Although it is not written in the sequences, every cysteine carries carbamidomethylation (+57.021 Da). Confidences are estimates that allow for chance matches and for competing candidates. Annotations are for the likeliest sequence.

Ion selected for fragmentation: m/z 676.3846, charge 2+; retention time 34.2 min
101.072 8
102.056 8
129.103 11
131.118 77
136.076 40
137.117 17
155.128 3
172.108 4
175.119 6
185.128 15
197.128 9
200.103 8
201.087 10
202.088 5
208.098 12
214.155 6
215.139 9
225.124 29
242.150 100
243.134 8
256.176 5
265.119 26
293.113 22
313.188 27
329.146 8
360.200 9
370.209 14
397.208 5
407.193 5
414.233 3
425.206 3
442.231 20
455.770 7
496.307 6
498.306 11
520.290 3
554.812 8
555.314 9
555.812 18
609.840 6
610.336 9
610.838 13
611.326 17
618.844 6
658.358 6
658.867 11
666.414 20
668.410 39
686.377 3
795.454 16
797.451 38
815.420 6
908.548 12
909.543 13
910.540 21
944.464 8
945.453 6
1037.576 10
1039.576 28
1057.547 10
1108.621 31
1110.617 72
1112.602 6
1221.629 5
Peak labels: no assignments
Shortlist: no reliable match
Observed mass: 1350.755 Da

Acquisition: Experimental condition: organism: Homo sapiens; hepatitis C virus; strain: Huh7.5; material: cell lysate streptavidin pull-down; extract: biotinylated proteins, streptavidin enrichment, in-gel trypsin digest. Digest: trypsin. Fragmentation: HCD; instrument: Q Exactive.